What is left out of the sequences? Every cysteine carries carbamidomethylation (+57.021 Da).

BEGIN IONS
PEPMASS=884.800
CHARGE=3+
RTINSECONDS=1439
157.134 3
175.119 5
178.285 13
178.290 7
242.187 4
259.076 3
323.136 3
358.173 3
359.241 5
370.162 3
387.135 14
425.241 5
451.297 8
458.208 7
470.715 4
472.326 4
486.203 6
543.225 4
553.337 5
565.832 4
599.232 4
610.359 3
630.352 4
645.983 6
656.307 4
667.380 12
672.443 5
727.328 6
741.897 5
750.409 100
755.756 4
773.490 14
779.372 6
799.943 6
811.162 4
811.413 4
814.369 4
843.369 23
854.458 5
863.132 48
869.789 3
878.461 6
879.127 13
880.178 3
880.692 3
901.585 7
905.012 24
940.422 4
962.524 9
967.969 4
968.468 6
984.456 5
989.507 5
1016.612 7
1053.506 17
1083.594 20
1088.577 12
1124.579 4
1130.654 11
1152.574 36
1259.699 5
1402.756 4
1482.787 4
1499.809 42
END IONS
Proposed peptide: QMQVGGKDPLVPE(me)ENDKTTVIALR, strong
Molecular formula: C114H194N32O38S | Matched intensity: 53% | Cleavages seen: 16 of 23 | Protein match: DNA-directed RNA polymerase subunit omega (rpoZ, P0A802) | Residues: 29-52 | Residues whose order the peaks leave open: Q1-Q3, G5-K7, P9-L10, T19-V20, A22-L23
Explained peaks: {"750.409": "y13²⁺", "1499.809": "y13", "905.012": "y16²⁺", "1083.594": "y20²⁺", "773.490": "y7", "879.127": "precursor-NH3³⁺", "1130.654": "y10", "962.524": "y17²⁺", "451.297": "y8²⁺", "901.585": "y8", "1016.612": "y9", "799.943": "y14²⁺", "727.328": "internal PE(me)ENDK", "359.241": "y3", "175.119": "y1", "1259.699": "y11", "741.897": "y13-NH3²⁺", "425.241": "internal DPLV", "672.443": "y6", "565.832": "y10²⁺", "599.232": "internal PE(me)END", "1402.756": "y12", "630.352": "y11²⁺", "755.756": "y21³⁺", "1482.787": "y13-NH3", "472.326": "y4", "370.162": "internal PE(me)E", "358.173": "internal NDK"}

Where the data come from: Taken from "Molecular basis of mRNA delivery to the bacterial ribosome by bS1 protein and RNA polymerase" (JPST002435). Organism: Escherichia coli. Sample conditions: fraction: peptide SEC fraction 6. Digestion: trypsin. Mass spectrometer: Orbitrap Fusion Lumos. Fragmentation method: HCD.